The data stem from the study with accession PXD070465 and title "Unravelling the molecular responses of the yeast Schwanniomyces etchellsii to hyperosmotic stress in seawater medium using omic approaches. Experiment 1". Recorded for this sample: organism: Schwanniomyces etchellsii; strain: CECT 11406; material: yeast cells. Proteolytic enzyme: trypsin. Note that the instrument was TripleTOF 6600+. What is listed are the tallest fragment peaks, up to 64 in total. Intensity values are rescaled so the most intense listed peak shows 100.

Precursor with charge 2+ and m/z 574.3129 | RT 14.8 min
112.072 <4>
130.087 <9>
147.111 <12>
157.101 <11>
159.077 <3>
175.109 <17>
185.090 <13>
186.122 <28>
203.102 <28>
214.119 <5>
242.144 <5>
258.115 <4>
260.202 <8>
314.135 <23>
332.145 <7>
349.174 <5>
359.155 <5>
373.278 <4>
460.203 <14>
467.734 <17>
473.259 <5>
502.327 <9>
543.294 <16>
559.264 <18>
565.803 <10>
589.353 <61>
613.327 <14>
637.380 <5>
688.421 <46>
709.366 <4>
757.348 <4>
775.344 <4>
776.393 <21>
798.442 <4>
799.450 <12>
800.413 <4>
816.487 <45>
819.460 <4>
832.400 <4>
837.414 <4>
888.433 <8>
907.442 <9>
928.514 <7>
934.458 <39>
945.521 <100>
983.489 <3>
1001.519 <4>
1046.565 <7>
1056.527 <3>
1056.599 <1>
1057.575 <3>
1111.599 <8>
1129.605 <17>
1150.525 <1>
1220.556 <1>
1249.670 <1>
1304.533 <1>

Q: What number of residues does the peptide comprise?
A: Length: 10 residues.

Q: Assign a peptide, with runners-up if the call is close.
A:
  TTEQVSEIIK (very high)

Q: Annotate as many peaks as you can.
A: 945.52 [y8] | 589.35 [y5] | 688.42 [y6] | 816.49 [y7] | 203.10 [b2] | 314.14 [b3-H2O] | 559.26 [b5] | 175.11 [a2] | 460.20 [b4] | 185.09 [b2-H2O] | 147.11 [y1] | 799.45 [y7-NH3] | 565.80 [p-NH3(2+)] | 130.09 [y1-NH3] | 502.33 [y4] | 888.43 [b8] | 1046.57 [y9] | 332.15 [b3] | 928.51 [y8-NH3] | 473.26 [y8(2+)] | 359.16 [internal TEQ] | 775.34 [b7] | 373.28 [y3] | 757.35 [b7-H2O] | 1001.52 [b9] | 983.49 [b9-H2O]

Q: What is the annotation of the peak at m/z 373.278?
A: The m/z 373.278 peak is y3, meaning the last 3 residues (IIK), charge 1+.

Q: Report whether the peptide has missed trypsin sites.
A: Count: 0.